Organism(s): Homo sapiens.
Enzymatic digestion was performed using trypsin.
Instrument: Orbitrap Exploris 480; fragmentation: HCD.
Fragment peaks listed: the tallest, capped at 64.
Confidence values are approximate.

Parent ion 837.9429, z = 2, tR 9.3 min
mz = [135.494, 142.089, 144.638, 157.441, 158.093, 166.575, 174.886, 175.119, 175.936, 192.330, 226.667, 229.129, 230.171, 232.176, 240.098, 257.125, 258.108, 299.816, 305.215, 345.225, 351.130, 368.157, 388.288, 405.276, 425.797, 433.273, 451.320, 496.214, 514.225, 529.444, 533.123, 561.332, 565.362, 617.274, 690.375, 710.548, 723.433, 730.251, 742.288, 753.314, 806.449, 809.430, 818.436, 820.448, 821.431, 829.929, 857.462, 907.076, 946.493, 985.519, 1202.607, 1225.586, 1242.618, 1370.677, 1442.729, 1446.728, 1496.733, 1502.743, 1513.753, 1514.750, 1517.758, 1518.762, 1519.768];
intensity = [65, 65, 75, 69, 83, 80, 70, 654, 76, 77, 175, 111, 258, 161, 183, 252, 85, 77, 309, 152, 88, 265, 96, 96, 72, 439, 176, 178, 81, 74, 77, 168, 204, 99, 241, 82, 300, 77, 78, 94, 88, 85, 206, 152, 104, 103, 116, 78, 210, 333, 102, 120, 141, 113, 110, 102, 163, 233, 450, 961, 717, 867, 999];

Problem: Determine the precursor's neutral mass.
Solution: The m/z less the proton mass (1.00728), all multiplied by 2, is 1673.871 Da.

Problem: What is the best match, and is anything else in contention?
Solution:
#1 [TMTpro]-QQEQQQQQVAR, probability 99%

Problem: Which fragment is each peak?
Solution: 175.119 y1 | 345.225 y3 | 857.462 y7 | 985.519 y8 | 1242.618 y10 | 433.273 b1 | 561.332 b2 | 690.375 b3 | 818.436 b4 | 946.493 b5 | 1202.607 b7 | 158.093 y1-NH3 | 229.129 y2-NH3 | 1225.586 y10-NH3 | 405.276 a1 | 514.225 int QEQQ | 305.215 intact tag

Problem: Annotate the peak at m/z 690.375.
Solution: Ion b3 is the peak at m/z 690.375: the first 3 residues (QQE), charge 1+.